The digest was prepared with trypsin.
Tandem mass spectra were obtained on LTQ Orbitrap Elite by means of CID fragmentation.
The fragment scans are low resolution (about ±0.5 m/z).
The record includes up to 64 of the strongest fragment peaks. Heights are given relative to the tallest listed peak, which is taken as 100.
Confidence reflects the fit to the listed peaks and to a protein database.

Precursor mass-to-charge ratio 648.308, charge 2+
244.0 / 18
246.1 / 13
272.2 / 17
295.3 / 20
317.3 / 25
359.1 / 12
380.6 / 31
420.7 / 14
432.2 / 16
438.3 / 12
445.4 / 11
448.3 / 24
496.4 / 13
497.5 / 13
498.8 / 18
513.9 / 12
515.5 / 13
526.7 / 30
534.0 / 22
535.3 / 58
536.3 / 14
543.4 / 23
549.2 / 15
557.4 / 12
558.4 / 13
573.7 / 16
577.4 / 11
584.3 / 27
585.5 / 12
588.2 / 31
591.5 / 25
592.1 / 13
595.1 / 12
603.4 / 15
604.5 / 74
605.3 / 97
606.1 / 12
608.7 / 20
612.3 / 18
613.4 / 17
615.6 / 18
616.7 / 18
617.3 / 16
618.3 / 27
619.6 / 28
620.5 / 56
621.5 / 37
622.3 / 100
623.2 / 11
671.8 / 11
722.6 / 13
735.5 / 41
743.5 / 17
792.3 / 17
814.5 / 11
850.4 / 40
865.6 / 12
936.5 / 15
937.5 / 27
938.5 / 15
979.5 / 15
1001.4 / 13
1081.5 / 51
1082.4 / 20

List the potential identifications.
* LTGSSDLSSGSER - near certain, 99%

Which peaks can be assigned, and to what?
b3 (272.2), y4 (448.3), y5 (535.3), y5 M+1 (536.3), b6-H2O (543.4), y6-NH3 (605.3), y6 (622.3), y6 M+1 (623.2), y7 (735.5), y8 (850.4), y9 (937.5), y9 M+1 (938.5), y11 (1081.5), y11 M+1 (1082.4)

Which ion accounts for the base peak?
The signal at m/z 622.3 corresponds to y6, namely the last 6 residues (SSGSER), charge 1+.

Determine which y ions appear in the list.
y4, y5, y6, y7, y8, y9 and y11.